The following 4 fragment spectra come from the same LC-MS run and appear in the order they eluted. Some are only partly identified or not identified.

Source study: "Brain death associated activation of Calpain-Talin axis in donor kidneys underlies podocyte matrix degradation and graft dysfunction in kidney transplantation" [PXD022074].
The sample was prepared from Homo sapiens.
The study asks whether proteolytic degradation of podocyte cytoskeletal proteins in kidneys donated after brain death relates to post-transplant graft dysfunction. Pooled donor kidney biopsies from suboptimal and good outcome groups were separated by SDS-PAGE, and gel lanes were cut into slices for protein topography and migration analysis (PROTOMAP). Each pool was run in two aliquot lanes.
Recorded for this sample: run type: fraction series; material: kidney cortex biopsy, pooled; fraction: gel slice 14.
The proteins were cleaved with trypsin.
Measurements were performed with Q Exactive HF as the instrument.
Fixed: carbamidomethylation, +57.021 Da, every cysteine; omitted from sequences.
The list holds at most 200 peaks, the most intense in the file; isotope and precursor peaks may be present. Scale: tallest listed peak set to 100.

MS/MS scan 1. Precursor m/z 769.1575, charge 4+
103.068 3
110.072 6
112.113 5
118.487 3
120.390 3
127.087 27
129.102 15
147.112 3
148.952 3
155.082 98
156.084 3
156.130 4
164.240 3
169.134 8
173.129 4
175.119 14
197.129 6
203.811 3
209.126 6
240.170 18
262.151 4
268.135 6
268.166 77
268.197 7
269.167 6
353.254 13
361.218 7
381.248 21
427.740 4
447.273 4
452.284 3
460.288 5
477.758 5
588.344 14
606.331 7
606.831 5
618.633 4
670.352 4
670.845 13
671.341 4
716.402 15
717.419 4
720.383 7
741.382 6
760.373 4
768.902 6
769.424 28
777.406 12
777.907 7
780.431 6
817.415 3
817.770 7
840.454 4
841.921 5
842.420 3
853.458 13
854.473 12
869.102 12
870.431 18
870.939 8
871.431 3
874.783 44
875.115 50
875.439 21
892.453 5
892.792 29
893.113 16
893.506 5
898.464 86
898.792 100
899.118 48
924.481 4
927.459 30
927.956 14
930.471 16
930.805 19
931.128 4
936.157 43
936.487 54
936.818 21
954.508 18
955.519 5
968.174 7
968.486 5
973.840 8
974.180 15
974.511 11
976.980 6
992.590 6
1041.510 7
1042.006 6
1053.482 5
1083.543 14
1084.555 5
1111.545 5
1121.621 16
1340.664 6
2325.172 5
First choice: (+26)-AGLLAGDRLVEVNGENVEKETHQQVVSR (prob. 90%)
Theoretical neutral mass: 3072.5952 Da
Intensity explained: 74%
Bonds covered: 25 of 27
Protein's organism: Homo sapiens
Interpreted peaks: 175.12 -> y1 | 262.15 -> y2 | 361.22 -> y3 | 460.29 -> y4 | 588.34 -> y5 | 716.40 -> y6 | 853.46 -> y7 | 954.51 -> y8 | 477.76 -> y8^2 | 1083.54 -> y9 | 606.33 -> y10^2 | 1340.66 -> y11 | 670.85 -> y11^2 | 720.38 -> y12^2 | 777.41 -> y13^2 | 841.92 -> y14^2 | 870.43 -> y15^2 | 927.46 -> y16^2 | 618.63 -> y16^3 | 976.98 -> y17^2 | 1041.51 -> y18^2 | 817.42 -> y21^3 | 874.78 -> y23^3 | 898.46 -> y24^3 | 936.16 -> y25^3 | 973.84 -> y26^3 | 155.08 -> b2 | 268.17 -> b3 | 381.25 -> b4 | 452.28 -> b5 | 780.43 -> b8 | 893.51 -> b9 | 992.59 -> b10 | 1121.62 -> b11 | 968.49 -> y17-NH3^2 | 127.09 -> a2 | 240.17 -> a3 | 353.25 -> a4 | 110.07 -> imm. H | 156.08 -> b2 iso1 | 269.17 -> b3 iso1 | 606.83 -> y10^2 iso1 | 671.34 -> y11^2 iso1 | 777.91 -> y13^2 iso1 | 842.42 -> y14^2 iso1 | 870.94 -> y15^2 iso1 | 875.12 -> y23^3 iso1 | 898.79 -> y24^3 iso1 | 927.96 -> y16^2 iso1 | 936.49 -> y25^3 iso1 | 936.82 -> y25^3 iso2 | 955.52 -> y8 iso1 | 974.18 -> y26^3 iso1 | 974.51 -> y26^3 iso2 | 1042.01 -> y18^2 iso1 | 1084.56 -> y9 iso1

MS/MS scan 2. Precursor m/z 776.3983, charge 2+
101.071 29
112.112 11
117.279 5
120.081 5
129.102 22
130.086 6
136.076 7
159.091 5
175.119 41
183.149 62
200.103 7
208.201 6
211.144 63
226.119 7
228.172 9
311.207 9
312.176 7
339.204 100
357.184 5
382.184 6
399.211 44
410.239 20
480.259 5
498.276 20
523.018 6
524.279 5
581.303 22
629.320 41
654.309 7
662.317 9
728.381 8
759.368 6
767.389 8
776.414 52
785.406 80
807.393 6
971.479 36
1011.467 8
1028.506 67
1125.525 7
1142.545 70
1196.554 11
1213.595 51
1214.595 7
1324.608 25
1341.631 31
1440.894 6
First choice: (+26)-LAQANGWGVMVSHR (prob. 90%)
Theoretical neutral mass: 1550.7776 Da
Intensity explained: 86%
Bonds covered: 12 of 13
Protein's organism: Homo sapiens
Interpreted peaks: 175.12 -> y1 | 312.18 -> y2 | 399.21 -> y3 | 498.28 -> y4 | 629.32 -> y5 | 728.38 -> y6 | 785.41 -> y7 | 971.48 -> y8 | 1028.51 -> y9 | 1142.55 -> y10 | 1213.60 -> y11 | 1341.63 -> y12 | 211.14 -> b2 | 339.20 -> b3 | 410.24 -> b4 | 524.28 -> b5 | 581.30 -> b6 | 767.39 -> b7 | 382.18 -> y3-NH3 | 480.26 -> y4-H2O | 1011.47 -> y9-NH3 | 1125.53 -> y10-NH3 | 1196.55 -> y11-NH3 | 1324.61 -> y12-NH3 | 662.32 -> y12-H2O^2 | 807.39 -> b8-NH3 | 112.11 -> a1 | 183.15 -> a2 | 311.21 -> a3 | 200.10 -> internal-AQ | 101.07 -> imm. Q | 159.09 -> imm. W | 1214.60 -> y11 iso1

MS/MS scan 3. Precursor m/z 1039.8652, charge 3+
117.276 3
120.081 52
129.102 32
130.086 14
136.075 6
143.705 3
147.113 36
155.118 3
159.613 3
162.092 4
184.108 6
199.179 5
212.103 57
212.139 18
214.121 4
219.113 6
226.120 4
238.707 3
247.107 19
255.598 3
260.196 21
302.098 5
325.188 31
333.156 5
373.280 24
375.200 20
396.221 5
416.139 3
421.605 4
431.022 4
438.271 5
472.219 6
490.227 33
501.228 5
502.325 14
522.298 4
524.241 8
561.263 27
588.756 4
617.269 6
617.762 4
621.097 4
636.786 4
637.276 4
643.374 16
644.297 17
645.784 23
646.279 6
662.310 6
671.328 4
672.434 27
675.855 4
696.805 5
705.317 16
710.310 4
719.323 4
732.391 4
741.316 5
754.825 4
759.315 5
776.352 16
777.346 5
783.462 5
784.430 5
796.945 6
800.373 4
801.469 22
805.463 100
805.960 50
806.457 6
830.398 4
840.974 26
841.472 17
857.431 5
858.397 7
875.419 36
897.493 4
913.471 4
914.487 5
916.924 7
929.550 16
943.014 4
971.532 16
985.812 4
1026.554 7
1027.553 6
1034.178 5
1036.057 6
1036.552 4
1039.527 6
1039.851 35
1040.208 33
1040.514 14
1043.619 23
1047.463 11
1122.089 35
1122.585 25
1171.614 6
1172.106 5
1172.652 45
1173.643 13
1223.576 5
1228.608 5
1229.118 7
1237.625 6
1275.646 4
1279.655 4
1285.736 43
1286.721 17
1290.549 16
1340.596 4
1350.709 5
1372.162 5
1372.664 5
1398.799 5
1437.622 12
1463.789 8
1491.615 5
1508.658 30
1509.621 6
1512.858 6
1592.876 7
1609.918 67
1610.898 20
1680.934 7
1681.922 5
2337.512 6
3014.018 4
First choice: (+26)-YGKDATNVGDEGGFAPNILENKEGLELLK (prob. 85%)
Theoretical neutral mass: 3116.5666 Da
Intensity explained: 78%
Bonds covered: 25 of 28
Protein's organism: Homo sapiens
Interpreted peaks: 147.11 -> y1 | 260.20 -> y2 | 373.28 -> y3 | 502.33 -> y4 | 672.43 -> y6 | 801.47 -> y7 | 929.55 -> y8 | 1043.62 -> y9 | 522.30 -> y9^2 | 1172.65 -> y10 | 1285.74 -> y11 | 643.37 -> y11^2 | 1398.80 -> y12 | 1512.86 -> y13 | 1609.92 -> y14 | 805.46 -> y14^2 | 1680.93 -> y15 | 840.97 -> y15^2 | 943.01 -> y17^2 | 971.53 -> y18^2 | 1036.06 -> y19^2 | 1122.09 -> y21^2 | 1171.61 -> y22^2 | 1372.16 -> y26^2 | 247.11 -> b2 | 375.20 -> b3 | 490.23 -> b4 | 561.26 -> b5 | 662.31 -> b6 | 776.35 -> b7 | 875.42 -> b8 | 1047.46 -> b10 | 524.24 -> b10^2 | 588.76 -> b11^2 | 617.27 -> b12^2 | 1290.55 -> b13 | 645.78 -> b13^2 | 1437.62 -> b14 | 719.32 -> b14^2 | 1508.66 -> b15 | 754.83 -> b15^2 | 916.92 -> b18^2 | 1223.58 -> b23^2 | 129.10 -> y1-H2O | 130.09 -> y1-NH3 | 783.46 -> y7-H2O | 784.43 -> y7-NH3 | 1592.88 -> y14-NH3 | 796.95 -> y14-NH3^2 | 472.22 -> b4-H2O | 644.30 -> b6-H2O | 759.32 -> b7-NH3 | 857.43 -> b8-H2O | 858.40 -> b8-NH3 | 636.79 -> b13-H2O^2 | 637.28 -> b13-NH3^2 | 710.31 -> b14-H2O^2 | 1491.62 -> b15-NH3 | 162.09 -> a1 | 219.11 -> a2 | 1034.18 -> precursor-NH3^3 | 184.11 -> internal-PN-CO | 212.10 -> internal-PN | 302.10 -> internal-GDE | 325.19 -> internal-PNI | 333.16 -> internal-GGFA | 396.22 -> internal-APNI | 438.27 -> internal-PNIL | 501.23 -> internal-ENKE | 120.08 -> imm. F | 136.08 -> imm. Y | 805.96 -> y14^2 iso1 | 806.46 -> y14^2 iso2 | 841.47 -> y15^2 iso1 | 1036.55 -> y19^2 iso1 | 1122.59 -> y21^2 iso1 | 1172.11 -> y22^2 iso1 | 1372.66 -> y26^2 iso1

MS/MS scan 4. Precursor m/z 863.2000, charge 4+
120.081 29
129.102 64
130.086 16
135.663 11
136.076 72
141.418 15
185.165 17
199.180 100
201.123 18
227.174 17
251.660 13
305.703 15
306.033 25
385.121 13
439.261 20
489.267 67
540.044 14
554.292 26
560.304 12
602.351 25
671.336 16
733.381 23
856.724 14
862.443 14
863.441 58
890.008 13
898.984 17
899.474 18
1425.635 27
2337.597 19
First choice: ILPNKVDPLVSLM(ox)MVEKVPDSTYEMIGGLDK as its M+2 isotope (prob. 25%) or ILPNKVDPLVSLMM(ox)VEKVPDSTYEMIGGLDK as its M+2 isotope (prob. 25%) or ILPN(deam)KVDPLVSLM(ox)MVEKVPDSTYEMIGGLDK as its M+1 isotope (prob. 5%)
Interpreted peaks (best match): 489.27 -> y5 | 602.35 -> y6 | 733.38 -> y7 | 1425.64 -> y13 | 671.34 -> y18^3 | 227.17 -> b2 | 439.26 -> b8^2 | 129.10 -> y1-H2O | 130.09 -> y1-NH3 | 199.18 -> a2 | 201.12 -> internal-SL | 554.29 -> internal-PNKVD | 136.08 -> imm. Y